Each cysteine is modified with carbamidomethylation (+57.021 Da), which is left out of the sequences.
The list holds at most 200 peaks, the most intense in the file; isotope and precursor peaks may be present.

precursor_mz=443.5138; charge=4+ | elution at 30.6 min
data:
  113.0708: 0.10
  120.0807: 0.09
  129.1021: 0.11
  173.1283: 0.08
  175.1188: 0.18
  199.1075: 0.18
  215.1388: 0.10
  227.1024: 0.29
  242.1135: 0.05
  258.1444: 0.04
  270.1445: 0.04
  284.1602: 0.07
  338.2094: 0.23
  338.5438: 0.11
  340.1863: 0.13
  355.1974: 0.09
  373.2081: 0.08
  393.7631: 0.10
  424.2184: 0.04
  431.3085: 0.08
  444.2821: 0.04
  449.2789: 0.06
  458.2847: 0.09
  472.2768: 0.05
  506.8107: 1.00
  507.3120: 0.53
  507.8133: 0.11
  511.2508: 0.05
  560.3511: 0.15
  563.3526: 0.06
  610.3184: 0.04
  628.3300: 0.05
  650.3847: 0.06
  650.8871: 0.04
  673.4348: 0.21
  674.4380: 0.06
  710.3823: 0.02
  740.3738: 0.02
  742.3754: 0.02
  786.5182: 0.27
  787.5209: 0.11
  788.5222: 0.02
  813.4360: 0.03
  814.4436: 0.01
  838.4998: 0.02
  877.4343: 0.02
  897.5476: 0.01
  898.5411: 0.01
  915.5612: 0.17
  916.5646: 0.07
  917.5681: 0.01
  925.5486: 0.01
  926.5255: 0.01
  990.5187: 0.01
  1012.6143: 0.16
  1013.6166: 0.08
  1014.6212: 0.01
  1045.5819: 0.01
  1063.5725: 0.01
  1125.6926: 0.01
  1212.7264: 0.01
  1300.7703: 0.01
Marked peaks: [(175.1188, "y1"), (431.3085, "y3"), (560.3511, "y4"), (673.4348, "y5"), (786.5182, "y6"), (393.7631, "y6^2"), (915.5612, "y7"), (458.2847, "y7^2"), (1012.6143, "y8"), (506.8107, "y8^2"), (338.2094, "y8^3"), (1125.6926, "y9"), (563.3526, "y9^2"), (1212.7264, "y10"), (650.3847, "y11^2"), (215.1388, "b2"), (373.2081, "b4"), (472.2768, "b5"), (897.5476, "y7-H2O"), (898.5411, "y7-NH3"), (449.2789, "y7-H2O^2"), (284.1602, "b3-H2O"), (355.1974, "b4-H2O"), (628.3300, "b7-H2O"), (444.2821, "a5"), (199.1075, "int. PE-CO"), (227.1024, "int. PE"), (258.1444, "int. EK"), (340.1863, "int. LPE"), (338.5438, "y8^3 13C"), (507.3120, "y8^2 13C"), (507.8133, "y8^2 13C2"), (650.8871, "y11^2 13C"), (674.4380, "y5 13C"), (787.5209, "y6 13C"), (788.5222, "y6 13C2"), (916.5646, "y7 13C"), (917.5681, "y7 13C2"), (1013.6166, "y8 13C"), (1014.6212, "y8 13C2")]
Call: LTSAVSSLPELLEKKR - confident
PTMs: none
Precursor error: +0.6 ppm
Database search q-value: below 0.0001
Species: Homo sapiens

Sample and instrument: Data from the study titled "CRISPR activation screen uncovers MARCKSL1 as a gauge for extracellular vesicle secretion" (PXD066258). The sample comes from Homo sapiens. The digesting enzyme was trypsin. Fragmentation mode: HCD.